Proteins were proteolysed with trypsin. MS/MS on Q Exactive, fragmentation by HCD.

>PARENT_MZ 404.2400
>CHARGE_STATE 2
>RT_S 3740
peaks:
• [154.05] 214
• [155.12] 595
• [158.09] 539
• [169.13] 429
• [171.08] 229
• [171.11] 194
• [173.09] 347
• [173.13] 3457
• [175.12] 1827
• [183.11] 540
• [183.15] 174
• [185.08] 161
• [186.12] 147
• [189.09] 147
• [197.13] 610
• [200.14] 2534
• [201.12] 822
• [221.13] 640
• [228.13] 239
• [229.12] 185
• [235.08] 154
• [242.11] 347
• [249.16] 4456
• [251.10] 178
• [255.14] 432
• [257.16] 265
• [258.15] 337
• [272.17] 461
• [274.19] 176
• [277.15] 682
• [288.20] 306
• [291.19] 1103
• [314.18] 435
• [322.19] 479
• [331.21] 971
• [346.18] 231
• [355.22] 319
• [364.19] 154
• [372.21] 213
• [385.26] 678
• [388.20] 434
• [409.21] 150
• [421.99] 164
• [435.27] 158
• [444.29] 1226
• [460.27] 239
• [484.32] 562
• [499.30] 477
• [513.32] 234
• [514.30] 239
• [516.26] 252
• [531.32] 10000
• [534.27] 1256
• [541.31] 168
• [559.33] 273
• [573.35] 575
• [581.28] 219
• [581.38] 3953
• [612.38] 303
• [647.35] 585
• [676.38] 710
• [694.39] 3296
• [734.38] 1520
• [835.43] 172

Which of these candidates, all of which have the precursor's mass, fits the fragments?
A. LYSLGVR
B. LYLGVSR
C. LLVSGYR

A, sequence LYSLGVR. Matched ions (b and y): 8 for A, 4 for B and 2 for C.

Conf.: confident, 99%
Peaks accounted for:
531.32	y5
249.16	a2
173.13	int. SL-CO
694.39	y6
175.12	y1
444.29	y4
331.21	y3
201.12	int. SL
676.38	y6-H2O
277.15	b2
183.11	int. SL-H2O
158.09	y1-NH3
314.18	y3-NH3
258.15	int. SLG
257.16	y2-NH3
514.30	y5-NH3
513.32	y5-H2O
346.18	b3-H2O
171.11	int. LG
251.10	int. YS
274.19	y2
364.19	b3